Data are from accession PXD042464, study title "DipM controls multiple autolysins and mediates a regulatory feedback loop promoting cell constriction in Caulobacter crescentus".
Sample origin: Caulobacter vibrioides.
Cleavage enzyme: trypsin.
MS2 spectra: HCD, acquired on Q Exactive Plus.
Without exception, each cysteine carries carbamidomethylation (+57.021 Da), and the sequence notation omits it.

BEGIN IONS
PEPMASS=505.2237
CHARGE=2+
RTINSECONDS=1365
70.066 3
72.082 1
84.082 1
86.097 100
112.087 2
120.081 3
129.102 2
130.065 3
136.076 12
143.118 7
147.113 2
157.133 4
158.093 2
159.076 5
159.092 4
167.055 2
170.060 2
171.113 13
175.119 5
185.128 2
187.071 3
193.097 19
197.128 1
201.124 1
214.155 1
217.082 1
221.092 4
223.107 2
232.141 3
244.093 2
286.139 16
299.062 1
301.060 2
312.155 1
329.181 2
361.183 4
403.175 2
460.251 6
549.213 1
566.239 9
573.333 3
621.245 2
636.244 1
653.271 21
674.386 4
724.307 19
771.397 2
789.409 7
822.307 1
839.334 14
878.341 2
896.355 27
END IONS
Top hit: LGDASYN[-17.0265]MR
Confidence: 70%
Observed mass: 1008.433 Da
Ions assigned:
ion	m/z
immonium L/I	86.097
immonium R-NH3	112.087
immonium Y	136.076
a2	143.118
y1-NH3	158.093
AS internal	159.076
b2	171.113
y1	175.119
DA internal	187.071
GDA internal	244.093
b3	286.139
y3	403.175
y4-NH3	549.213
y4	566.239
y5-NH3	636.244
y5	653.271
y6	724.307
y7-NH3	822.307
y7	839.334
y8-H2O	878.341
y8	896.355